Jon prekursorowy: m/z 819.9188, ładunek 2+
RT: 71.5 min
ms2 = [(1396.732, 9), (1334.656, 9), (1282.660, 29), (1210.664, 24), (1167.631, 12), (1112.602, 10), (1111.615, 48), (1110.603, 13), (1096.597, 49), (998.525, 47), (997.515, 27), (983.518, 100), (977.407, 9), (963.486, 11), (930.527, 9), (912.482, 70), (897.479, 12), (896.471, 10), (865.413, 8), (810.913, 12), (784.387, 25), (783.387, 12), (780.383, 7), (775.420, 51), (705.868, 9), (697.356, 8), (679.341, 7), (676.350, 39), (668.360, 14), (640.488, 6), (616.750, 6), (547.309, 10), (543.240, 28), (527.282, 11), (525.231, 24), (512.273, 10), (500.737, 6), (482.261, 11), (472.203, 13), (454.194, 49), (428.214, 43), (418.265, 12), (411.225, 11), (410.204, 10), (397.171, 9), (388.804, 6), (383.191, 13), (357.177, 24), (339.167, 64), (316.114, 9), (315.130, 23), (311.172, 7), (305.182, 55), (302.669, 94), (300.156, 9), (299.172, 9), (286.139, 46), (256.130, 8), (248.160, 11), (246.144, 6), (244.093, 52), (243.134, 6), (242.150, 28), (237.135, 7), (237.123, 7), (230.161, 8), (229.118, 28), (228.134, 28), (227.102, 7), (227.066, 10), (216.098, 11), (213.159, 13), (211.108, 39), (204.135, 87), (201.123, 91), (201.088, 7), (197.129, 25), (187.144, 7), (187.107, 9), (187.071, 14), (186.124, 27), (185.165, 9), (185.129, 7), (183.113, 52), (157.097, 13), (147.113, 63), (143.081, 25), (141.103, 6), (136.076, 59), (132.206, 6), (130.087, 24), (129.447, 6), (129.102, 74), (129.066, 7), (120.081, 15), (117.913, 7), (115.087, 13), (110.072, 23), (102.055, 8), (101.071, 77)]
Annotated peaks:
m/z 101.071: imm Q
m/z 102.055: a1
m/z 110.072: imm H
m/z 129.102: y1-H2O
m/z 130.087: y1-NH3
m/z 147.113: y1
m/z 185.129: int(AI)
m/z 186.124: y2-H2O
m/z 187.071: int(DA)
m/z 187.107: y2-NH3
m/z 201.123: a2
m/z 204.135: y2
m/z 211.108: b2-H2O
m/z 216.098: int(QD-CO)
m/z 228.134: int(VQ)
m/z 229.118: b2
m/z 237.135: int(HV)
m/z 243.134: int(EL)
m/z 244.093: int(QD)
m/z 300.156: int(DAI)
m/z 305.182: y3
m/z 315.130: int(QDA)
m/z 339.167: b3-H2O
m/z 357.177: b3
m/z 418.265: y4
m/z 428.214: int(QDAI)
m/z 454.194: b4-H2O
m/z 472.203: b4
m/z 525.231: b5-H2O
m/z 543.240: b5
m/z 547.309: y5
m/z 676.350: y6
m/z 697.356: y13-NH3^2+
m/z 705.868: y13^2+
m/z 775.420: y7
m/z 810.913: p-H2O^2+
m/z 912.482: y8
m/z 963.486: b9
m/z 983.518: y9
m/z 1096.597: y10
m/z 1167.631: y11
m/z 1282.660: y12
m/z 1334.656: b12
Proposed sequence: EVQDAIAHVEELTGK (strong)
Error: -1.8 ppm | Explained intensity: 61% | Bonds covered: 13 of 14 | Order not fixed by the main ion series: E1-V2

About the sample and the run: Faecal microbial cells extracted in phosphate/Tween buffer, SDS lysis with bead beating, acetone/methanol precipitation, LysC/trypsin digestion, C18 StageTips; EASY-nLC 1200 with 20 cm C18 column, 113 min gradient, Q Exactive HF top-12 DDA with HCD. Experimental condition: organism: mouse gut metagenome; material: faeces. The proteins underwent trypsin digestion. Instrument and fragmentation method: Q Exactive HF, HCD.